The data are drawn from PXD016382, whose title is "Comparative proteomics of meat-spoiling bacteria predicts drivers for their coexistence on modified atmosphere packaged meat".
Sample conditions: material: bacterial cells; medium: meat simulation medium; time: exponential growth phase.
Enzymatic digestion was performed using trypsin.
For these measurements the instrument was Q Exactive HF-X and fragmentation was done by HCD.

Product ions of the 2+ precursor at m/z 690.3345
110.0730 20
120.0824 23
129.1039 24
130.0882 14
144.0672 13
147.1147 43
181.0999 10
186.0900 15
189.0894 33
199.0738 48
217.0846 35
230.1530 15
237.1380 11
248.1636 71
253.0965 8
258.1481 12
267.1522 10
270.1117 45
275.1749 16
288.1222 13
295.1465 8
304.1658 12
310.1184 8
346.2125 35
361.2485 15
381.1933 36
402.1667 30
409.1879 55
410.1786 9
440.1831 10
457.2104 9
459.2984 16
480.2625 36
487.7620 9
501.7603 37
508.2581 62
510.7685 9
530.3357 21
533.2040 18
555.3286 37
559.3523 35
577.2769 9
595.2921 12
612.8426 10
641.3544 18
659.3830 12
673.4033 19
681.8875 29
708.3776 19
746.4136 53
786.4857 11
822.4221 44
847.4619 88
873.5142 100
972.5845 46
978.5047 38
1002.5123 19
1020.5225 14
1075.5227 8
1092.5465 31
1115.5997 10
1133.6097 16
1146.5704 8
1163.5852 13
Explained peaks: 147.1147: y1 | 275.1749: y2 | 346.2125: y3 | 459.2984: y4 | 530.3357: y5 | 659.3830: y6 | 746.4136: y7 | 847.4619: y8 | 978.5047: y9 | 1092.5465: y10 | 1163.5852: y11 | 217.0846: b2 | 288.1222: b3 | 402.1667: b4 | 533.2040: b5 | 129.1039: y1-H2O | 130.0882: y1-NH3 | 258.1481: y2-NH3 | 1075.5227: y10-NH3 | 199.0738: b2-H2O | 270.1117: b3-H2O | 189.0894: a2
Peptide: DTANMTSEALAQK, 99%
Modifications: none
Elemental formula: C55H94N16O23S
Monoisotopic mass: 1378.6398 Da
Precursor mass error: +10.6 ppm
Matched intensity: 40%
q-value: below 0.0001
Protein match: M3 family oligoendopeptidase (C122C_0858, A0A9Q3SW36)
Location: 553-565
Probable second peptide in the scan: VGDHVSINPTITK, 2+, precursor 690.89. Ions: 248.1636: y2 | 361.2485: y3 | 409.1879: b4 | 508.2581: b5 | 559.3523: y5 | 595.2921: b6 | 708.3776: b7 | 786.4857: y7 | 822.4221: b8 | 873.5142: y8 | 972.5845: y9 | 1020.5225: b10 | 1133.6097: b11